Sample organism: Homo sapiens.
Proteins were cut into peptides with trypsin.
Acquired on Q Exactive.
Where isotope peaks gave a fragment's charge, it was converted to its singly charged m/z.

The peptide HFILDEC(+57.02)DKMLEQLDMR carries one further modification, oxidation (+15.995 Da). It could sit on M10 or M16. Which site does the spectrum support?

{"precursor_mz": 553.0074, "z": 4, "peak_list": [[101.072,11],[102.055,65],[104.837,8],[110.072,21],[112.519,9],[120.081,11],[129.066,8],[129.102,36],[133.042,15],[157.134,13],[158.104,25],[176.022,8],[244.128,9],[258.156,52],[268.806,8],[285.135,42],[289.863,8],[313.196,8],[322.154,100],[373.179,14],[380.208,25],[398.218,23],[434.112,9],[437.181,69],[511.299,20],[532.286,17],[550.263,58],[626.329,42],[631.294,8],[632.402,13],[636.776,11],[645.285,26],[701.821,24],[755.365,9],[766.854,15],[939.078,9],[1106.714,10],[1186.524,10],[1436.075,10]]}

Modified at M16: HFILDEC(+57.02)DKMLEQLDM(+15.99)R. y2 at 322.154, y3 at 437.181 and y4 at 550.263 will fit M16 but will not fit M10.

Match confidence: 99%
Ion assignments:
m/z 322.154: y2
m/z 437.181: y3
m/z 550.263: y4
m/z 285.135: b2
m/z 398.218: b3
m/z 511.299: b4
m/z 626.329: b5
m/z 755.365: b6
m/z 645.285: b10^2
m/z 701.821: b11^2
m/z 258.156: y2-CH4SO
m/z 373.179: y3-CH4SO
m/z 380.208: b3-H2O
m/z 636.776: b10-NH3^2
m/z 244.128: int DK
m/z 101.072: Imm-Q
m/z 102.055: Imm-E
m/z 110.072: Imm-H
m/z 120.081: Imm-F
m/z 133.042: Imm-C(cam)